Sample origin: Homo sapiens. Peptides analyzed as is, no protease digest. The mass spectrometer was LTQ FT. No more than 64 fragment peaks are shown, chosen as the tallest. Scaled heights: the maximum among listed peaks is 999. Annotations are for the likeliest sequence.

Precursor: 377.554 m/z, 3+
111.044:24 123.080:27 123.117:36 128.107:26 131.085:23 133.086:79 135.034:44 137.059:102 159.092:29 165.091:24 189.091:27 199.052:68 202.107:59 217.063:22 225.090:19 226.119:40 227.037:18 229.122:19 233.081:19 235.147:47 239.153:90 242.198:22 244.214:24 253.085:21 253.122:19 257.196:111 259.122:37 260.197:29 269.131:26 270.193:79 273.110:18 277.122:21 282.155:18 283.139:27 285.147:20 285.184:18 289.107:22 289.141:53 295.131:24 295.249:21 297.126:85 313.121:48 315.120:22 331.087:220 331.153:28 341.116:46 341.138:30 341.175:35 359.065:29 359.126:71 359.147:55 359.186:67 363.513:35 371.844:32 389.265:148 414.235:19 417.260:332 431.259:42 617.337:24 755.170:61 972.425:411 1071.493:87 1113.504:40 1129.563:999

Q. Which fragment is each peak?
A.
| m/z | ion |
|---|---|
| 260.20 | y2 +KL |
| 431.26 | y4 +GN |
| 617.34 | y5 +W |
| 270.19 | b2 +RL |
| 417.26 | b3 +F |
| 414.24 | y4-NH3 |
| 242.20 | a2 |
| 389.27 | a3 |
| 159.09 | Imm-W |

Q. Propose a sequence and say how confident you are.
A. RLFPWGNKL, probability 0.99

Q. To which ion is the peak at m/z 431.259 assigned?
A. The signal at m/z 431.259 is annotated y4: the last 4 residues (GNKL), charge 1+.